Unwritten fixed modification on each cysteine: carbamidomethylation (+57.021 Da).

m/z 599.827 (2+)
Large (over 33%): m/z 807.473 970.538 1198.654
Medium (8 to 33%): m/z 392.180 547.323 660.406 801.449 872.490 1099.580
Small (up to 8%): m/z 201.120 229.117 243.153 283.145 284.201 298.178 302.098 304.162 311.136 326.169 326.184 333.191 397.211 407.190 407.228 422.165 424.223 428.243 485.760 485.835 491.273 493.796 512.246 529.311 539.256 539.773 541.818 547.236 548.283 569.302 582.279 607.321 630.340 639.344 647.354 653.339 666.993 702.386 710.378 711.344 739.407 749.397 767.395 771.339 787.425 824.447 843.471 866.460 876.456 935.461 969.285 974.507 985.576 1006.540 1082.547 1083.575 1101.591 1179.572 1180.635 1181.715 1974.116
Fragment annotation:
  333.191 y2
  547.323 y3
  660.406 y4
  807.473 y5
  970.538 y6
  1099.580 y7
  229.117 b2
  392.180 b3
  866.460 b6
  529.311 y3-H2O
  1082.547 y7-NH3
  201.120 a2
  1198.654 precursor
  283.145 int(YF-CO)
  311.136 int(YF)
  424.223 int(YFL)
Call: VEYFLK[+86.0368]WK - highly likely, 90%
Modified residues: hydroxyisobutyrylation on K6
Matched intensity: 68%
Bond coverage: 6 of 7
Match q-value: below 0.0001
Taxon: Mus musculus

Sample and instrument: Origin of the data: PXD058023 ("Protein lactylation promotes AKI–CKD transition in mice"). Sample from Mus musculus. Experimental condition: material: kidney. The protease used was trypsin. The instrument used was timsTOF Pro. Note that fragments of known charge are reported as if singly charged.